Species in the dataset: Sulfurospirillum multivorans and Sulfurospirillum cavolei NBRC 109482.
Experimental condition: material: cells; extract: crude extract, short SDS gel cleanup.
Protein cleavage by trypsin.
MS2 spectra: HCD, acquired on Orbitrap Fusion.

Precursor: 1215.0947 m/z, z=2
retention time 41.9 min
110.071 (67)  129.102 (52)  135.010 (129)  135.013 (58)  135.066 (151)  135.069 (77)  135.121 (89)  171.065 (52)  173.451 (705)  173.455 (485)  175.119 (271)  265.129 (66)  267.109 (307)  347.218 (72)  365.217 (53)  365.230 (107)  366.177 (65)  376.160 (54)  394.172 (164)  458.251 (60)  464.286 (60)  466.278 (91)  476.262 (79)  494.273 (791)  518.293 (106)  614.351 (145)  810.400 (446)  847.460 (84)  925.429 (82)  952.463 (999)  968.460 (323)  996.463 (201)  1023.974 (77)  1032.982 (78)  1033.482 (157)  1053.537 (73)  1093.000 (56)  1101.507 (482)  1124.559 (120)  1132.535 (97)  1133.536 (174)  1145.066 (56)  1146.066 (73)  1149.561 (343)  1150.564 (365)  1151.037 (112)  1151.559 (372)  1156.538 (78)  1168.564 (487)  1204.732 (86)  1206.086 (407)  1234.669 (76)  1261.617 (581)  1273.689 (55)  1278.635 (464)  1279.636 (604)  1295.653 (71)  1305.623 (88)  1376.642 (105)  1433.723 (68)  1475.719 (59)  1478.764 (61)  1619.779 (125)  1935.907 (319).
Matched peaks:
y1 175.119
y4 518.293
y6 810.400
y7 925.429
y8 996.463
y9 1124.559
y10 1261.617
y11 1376.642
y12 1475.719
y16 1935.907
y16^2 968.460
y17^2 1032.982
y18^2 1101.507
y19^2 1151.037
b3 365.230
b4 494.273
b9 1053.537
b10 1168.564
b11 1305.623
b12 1433.723
b14 1619.779
y17-H2O^2 1023.974
y18-NH3^2 1093.000
b3-H2O 347.218
b4-H2O 476.262
a4 466.278
parent-H2O^2 1206.086
internal HE 267.109
internal VHE 366.177
imm. H 110.071
y17^2+i 1033.482
Top hit: KVHEPSFEVDHKADYETLER
Conf.: 0.99
Alternatives: none
Modifications: none
Theoretical neutral mass: 2428.1659 Da
Mass error: +3.7 ppm
Intensity explained: 50%
Cleavages seen: 13 of 19
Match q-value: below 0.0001
Organism: Sulfurospirillum multivorans
Precursor neutral mass: 2428.175 Da